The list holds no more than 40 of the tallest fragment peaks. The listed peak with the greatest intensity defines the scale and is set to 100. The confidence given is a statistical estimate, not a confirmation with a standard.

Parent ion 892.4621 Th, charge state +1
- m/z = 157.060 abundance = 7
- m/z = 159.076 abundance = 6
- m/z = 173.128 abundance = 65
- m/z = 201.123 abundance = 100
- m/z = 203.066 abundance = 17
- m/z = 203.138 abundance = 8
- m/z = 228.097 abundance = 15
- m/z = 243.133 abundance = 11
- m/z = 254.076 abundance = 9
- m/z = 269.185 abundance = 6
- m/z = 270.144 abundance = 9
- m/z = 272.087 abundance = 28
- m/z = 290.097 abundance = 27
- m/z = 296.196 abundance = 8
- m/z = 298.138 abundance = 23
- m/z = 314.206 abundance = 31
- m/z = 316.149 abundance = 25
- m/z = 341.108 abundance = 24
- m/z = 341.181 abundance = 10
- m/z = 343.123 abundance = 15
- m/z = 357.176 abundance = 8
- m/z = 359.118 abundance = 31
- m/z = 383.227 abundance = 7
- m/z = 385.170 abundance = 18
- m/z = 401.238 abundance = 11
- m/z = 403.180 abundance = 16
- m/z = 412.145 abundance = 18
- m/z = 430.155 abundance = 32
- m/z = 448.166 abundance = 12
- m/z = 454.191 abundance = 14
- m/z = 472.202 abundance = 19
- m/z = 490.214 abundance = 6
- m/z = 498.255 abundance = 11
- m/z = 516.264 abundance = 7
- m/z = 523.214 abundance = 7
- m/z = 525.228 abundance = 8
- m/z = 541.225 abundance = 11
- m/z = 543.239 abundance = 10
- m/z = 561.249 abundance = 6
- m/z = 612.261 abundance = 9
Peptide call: SIISDSSAL
Confidence in the match: 0.75
Not ruled out: SSDISLLSA, 0.20
Precursor neutral mass: 891.455 Da
Fragment assignments (top candidate):
a2: 173.128
b2: 201.123
y2: 203.138
internal-SDS-H2O: 272.087
internal-SDS: 290.097
internal-ISD-H2O: 298.138
b3: 314.206
internal-ISD: 316.149
b4-H2O: 383.227
b4: 401.238
internal-ISDS: 403.180
b5-H2O: 498.255
b5: 516.264
y6-H2O: 561.249

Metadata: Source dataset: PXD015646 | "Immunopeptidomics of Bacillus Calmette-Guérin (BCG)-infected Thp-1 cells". Sample conditions: organism: Homo sapiens infected with Mycobacterium bovis BCG; strain: THP-1; material: macrophage-like cells (PMA-differentiated); treatment: infection with BCG-GFP; extract: HLA class I-bound peptides (W6/32 immunoprecipitation); fraction: pooled odd HPLC fractions. The experiment did not involve protease digestion of the sample. Which instrument? Orbitrap Fusion Lumos.